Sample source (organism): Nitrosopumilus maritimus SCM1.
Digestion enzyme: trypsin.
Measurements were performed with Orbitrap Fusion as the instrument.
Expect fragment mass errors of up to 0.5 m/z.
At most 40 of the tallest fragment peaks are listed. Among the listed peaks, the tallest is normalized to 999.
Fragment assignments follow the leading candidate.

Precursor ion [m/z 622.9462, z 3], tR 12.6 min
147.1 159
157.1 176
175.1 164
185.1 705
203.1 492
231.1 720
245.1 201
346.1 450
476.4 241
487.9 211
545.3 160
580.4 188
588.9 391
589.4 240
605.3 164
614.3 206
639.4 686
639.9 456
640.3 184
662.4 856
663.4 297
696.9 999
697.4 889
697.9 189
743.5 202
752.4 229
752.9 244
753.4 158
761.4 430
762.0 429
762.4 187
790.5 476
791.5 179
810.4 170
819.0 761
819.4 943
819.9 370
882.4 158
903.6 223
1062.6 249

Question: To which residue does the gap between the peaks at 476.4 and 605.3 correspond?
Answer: Observed 128.9, residue mass 129.0, matched to glutamate (E).

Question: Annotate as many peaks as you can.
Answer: y(1) +R = 175.1; y(4) +STI = 476.4; y(5) +E = 605.3; y(6) +G = 662.4; y(7) +K = 790.5; y(8) +L = 903.6; y(9)++ +A = 487.9; y(10)++ +D = 545.3; y(11)++ +S = 588.9; y(12)++ +T = 639.4; y(13)++ +D = 696.9; y(14)++ +E = 761.4; y(15)++ +D = 819.0; b(2) +DD = 231.1; b(3) +D = 346.1; y(1)-H2O = 157.1; y(14)-H2O++ = 752.4; a(2) = 203.1; y(6) 13C = 663.4; y(7) 13C = 791.5

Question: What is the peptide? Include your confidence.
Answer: DDDEDTSDALKGESTIR - high

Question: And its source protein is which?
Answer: Threonine--tRNA ligase (thrS, A9A2B1), residues 141 to 157.